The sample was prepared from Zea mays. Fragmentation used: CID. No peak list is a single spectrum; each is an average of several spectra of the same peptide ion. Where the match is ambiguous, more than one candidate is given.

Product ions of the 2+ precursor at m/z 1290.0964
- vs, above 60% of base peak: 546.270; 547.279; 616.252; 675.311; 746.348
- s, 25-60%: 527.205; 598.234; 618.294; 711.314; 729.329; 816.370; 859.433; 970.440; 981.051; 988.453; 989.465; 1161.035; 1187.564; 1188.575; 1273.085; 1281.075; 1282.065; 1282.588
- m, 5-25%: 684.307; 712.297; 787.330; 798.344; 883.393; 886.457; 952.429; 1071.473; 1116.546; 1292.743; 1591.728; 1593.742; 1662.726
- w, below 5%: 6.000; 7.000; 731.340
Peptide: EEQSAALSTATDSTAQELAEWNAR
Probability: 99%
Modified residues: none
Monoisotopic mass: 2578.1783 Da
Backbone bonds with an ion: 12 of 23
Fragment assignments: {"546.270": "y4", "675.311": "y5 +E", "746.348": "y6 +A", "859.433": "y7 +L", "1116.546": "y9 +QE", "1187.564": "y10 +A", "1662.726": "y15", "1161.035": "y22++", "616.252": "b6", "729.329": "b7 +L", "816.370": "b8 +S", "988.453": "b10 +TA", "527.205": "b5-H2O", "598.234": "b6-H2O", "711.314": "b7-H2O", "712.297": "b7-NH3", "798.344": "b8-H2O", "970.440": "b10-H2O", "1071.473": "b11-H2O", "1281.075": "prec-H2O++", "989.465": "b10 13C", "1188.575": "y10 13C"}